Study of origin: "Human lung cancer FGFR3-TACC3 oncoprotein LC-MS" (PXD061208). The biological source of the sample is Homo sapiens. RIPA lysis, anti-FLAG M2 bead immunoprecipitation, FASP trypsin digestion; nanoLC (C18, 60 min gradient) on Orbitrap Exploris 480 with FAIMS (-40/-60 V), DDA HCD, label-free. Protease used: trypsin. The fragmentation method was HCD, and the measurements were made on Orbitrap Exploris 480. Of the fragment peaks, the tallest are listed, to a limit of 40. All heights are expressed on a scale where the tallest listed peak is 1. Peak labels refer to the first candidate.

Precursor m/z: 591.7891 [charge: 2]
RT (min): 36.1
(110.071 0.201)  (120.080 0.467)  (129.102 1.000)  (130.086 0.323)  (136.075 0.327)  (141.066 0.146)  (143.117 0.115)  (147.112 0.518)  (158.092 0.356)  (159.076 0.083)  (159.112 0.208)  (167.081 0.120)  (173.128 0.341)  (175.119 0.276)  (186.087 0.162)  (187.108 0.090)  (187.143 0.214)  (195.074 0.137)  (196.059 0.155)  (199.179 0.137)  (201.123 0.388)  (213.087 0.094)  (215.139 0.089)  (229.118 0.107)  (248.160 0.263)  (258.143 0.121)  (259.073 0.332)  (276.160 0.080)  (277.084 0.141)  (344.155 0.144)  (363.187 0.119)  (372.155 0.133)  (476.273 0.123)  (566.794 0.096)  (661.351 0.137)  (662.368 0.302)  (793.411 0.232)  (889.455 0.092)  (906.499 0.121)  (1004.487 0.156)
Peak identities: 147.112 [y1], 248.160 [y2], 363.187 [y3], 476.273 [y4], 662.368 [y6], 793.411 [y7], 906.499 [y8], 277.084 [b2], 129.102 [y1-H2O], 130.086 [y1-NH3], 213.087 [b2-CH4SO], 259.073 [b2-H2O], 372.155 [b3-H2O]
ID: EM[Oxidation]IMSVLDTK
Chance of being right: 99%
Alternative assignments: none found
Modified residues: oxidation on M2 | Chemical formula: C49H87N11O18S2 | Error: -3.0 ppm | Share of listed intensity explained: 43% | Bond coverage: 7 of 9 | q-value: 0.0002 | Protein: Protein bicaudal C homolog 1 (BICC1, Q9H694) | Location: 120-129 | Precursor neutral mass: 1181.564 Da